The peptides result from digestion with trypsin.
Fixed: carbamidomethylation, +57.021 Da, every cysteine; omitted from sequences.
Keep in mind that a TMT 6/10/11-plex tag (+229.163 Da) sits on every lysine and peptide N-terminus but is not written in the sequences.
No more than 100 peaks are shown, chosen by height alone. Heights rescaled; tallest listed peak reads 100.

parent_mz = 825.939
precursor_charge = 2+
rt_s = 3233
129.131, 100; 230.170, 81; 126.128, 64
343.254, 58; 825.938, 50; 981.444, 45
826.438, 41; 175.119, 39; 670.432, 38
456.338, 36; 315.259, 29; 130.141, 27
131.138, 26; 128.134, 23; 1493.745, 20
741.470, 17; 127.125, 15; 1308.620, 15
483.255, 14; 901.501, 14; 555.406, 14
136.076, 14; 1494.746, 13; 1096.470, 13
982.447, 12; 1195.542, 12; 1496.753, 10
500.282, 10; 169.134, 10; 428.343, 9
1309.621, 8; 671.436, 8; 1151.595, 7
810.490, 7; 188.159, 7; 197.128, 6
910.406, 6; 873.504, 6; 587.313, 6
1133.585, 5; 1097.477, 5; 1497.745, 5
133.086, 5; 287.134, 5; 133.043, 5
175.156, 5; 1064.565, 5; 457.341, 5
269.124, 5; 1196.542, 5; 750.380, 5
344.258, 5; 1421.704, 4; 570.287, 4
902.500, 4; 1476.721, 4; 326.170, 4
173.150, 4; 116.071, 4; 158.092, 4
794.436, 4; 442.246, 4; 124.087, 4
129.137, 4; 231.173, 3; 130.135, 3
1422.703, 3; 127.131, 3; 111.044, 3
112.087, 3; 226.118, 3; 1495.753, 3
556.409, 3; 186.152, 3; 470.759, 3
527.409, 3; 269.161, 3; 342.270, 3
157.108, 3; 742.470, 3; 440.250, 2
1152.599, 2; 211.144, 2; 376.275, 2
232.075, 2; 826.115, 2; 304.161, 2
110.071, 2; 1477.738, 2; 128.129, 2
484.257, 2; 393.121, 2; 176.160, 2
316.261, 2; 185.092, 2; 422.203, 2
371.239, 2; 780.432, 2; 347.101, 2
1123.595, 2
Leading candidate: LLVDACYSPVER 99%
Modified residues: only the fixed ones
Elemental formula: C70[13C]4H120N17[15N]O22S
Monoisotopic mass: 1649.8650 Da
Intensity explained: 87%
Bonds covered: 10 of 11
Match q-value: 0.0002
Neutral mass: 1649.863 Da
Stretches of unproven order: P9-V10
Peak identities: [(112.09, "imm(R-NH3)"), (126.13, "tag reporter"), (127.13, "tag reporter"), (127.13, "tag reporter"), (128.13, "tag reporter"), (128.13, "tag reporter"), (129.13, "tag reporter"), (129.14, "tag reporter"), (130.14, "tag reporter"), (130.14, "tag reporter"), (131.14, "tag reporter"), (133.04, "imm(C(cam))"), (136.08, "imm(Y)"), (157.11, "y1-H2O"), (158.09, "y1-NH3"), (169.13, "internal-PV-CO"), (175.12, "y1"), (185.09, "internal-SP"), (197.13, "internal-PV"), (230.17, "intact tag"), (231.17, "intact tag M+1"), (232.08, "internal-AC"), (287.13, "y2-NH3"), (304.16, "y2"), (315.26, "a1"), (316.26, "a1 M+1"), (326.17, "internal-PVE"), (343.25, "b1"), (344.26, "b1 M+1"), (347.10, "internal-DAC"), (428.34, "a2"), (456.34, "b2"), (457.34, "b2 M+1"), (483.26, "y4-NH3"), (484.26, "y4-NH3 M+1"), (500.28, "y4"), (527.41, "a3"), (555.41, "b3"), (556.41, "b3 M+1"), (570.29, "y5-NH3"), (587.31, "y5"), (670.43, "b4"), (671.44, "b4 M+1"), (741.47, "b5"), (742.47, "b5 M+1"), (750.38, "y6"), (825.94, "precursor²⁺"), (826.44, "precursor²⁺ M+1"), (873.50, "a6"), (901.50, "b6"), (902.50, "b6 M+1"), (910.41, "y7"), (981.44, "y8"), (982.45, "y8 M+1"), (1064.57, "b7"), (1096.47, "y9"), (1097.48, "y9 M+1"), (1123.60, "a8"), (1133.59, "b8-H2O"), (1151.60, "b8"), (1152.60, "b8 M+1"), (1195.54, "y10"), (1196.54, "y10 M+1"), (1308.62, "y11"), (1309.62, "y11 M+1")]